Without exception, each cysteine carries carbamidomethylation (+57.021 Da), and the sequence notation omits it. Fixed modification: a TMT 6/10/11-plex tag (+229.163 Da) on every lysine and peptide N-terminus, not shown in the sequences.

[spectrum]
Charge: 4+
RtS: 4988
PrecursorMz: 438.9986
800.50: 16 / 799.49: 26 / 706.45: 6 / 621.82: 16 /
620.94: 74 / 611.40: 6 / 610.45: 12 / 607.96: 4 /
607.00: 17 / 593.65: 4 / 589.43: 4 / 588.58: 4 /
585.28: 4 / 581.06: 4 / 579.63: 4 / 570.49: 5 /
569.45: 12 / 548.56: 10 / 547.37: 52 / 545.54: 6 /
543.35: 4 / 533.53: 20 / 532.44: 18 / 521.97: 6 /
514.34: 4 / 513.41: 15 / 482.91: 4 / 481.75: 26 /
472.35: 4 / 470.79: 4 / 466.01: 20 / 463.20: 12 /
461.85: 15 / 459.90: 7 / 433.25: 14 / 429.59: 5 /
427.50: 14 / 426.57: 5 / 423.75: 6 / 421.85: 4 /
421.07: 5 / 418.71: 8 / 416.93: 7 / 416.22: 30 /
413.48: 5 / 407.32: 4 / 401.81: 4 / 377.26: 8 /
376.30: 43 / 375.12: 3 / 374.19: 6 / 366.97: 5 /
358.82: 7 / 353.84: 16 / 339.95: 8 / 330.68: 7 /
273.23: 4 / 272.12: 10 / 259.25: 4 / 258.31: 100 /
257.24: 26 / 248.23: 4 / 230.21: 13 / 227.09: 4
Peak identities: 376.30 is y1 +K; 513.41 is y2 +H; 257.24 is y2^2; 461.85 is y5^2 +MMF; 416.22 is b3^2 +KED; 481.75 is b4^2 +M; 547.37 is b5^2 +M; 620.94 is b6^2 +F; 377.26 is y1+i; 514.34 is y2+i
Best candidate: KEDMMFHK
Certainty: 99%
Close rivals: none close
Chemical formula: C70[13C]12H132N15[15N]3O19S2; Theoretical neutral mass: 1751.9671 Da; Precursor mass error: -1.0 ppm; Share of listed intensity explained: 36%; Backbone bonds with an ion: 5 of 7; Protein: Adenylate cyclase type 6 (ADCY6, O43306); Residues: 362-369; Organism: Homo sapiens; Precursor neutral mass: 1751.965 Da; Order not shown by the fragments: K1-D3

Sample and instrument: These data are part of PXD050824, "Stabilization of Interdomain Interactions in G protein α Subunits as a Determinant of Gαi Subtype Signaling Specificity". This one is from Homo sapiens. Digestion enzyme: trypsin. These are CID spectra acquired on Orbitrap Fusion. Fragment tolerance: 0.5 m/z.